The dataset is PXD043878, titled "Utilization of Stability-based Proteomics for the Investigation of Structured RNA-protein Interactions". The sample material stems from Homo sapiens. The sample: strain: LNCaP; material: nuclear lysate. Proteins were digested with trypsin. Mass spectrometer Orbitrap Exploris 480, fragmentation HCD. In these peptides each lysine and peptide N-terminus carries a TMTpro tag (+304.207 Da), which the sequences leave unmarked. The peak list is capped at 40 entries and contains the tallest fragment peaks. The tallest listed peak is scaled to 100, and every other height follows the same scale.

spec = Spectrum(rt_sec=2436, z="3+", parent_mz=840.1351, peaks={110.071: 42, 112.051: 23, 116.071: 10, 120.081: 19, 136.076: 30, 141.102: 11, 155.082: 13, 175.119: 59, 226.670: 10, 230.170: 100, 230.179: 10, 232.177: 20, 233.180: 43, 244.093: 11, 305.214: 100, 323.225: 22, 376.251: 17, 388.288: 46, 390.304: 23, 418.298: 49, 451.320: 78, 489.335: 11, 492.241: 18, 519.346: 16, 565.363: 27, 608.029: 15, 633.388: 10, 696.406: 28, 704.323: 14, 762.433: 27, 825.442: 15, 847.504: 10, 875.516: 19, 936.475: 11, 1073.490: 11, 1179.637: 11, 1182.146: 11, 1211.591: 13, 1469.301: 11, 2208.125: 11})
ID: LTNELKEEQEMNK
Probability: 0.99
Molecular formula: C90[13C]21H187N21[15N]6O35S; Calculated mass: 2517.3930 Da; Precursor error: -3.8 ppm; Bond coverage: 10 of 12; Protein: BRCA1-associated protein (BRAP, Q7Z569); Organism: Homo sapiens; Neutral mass: 2517.383 Da; Order not shown by the fragments: E7-Q9
Peak identities:
* 305.21 = cleaved tag
* 390.30 = a1
* 418.30 = b1
* 451.32 = y1
* 519.35 = b2
* 565.36 = y2
* 633.39 = b3
* 696.41 = y3
* 762.43 = b4
* 825.44 = y4
* 875.52 = b5
* 936.48 = y5-NH3
* 1211.59 = y7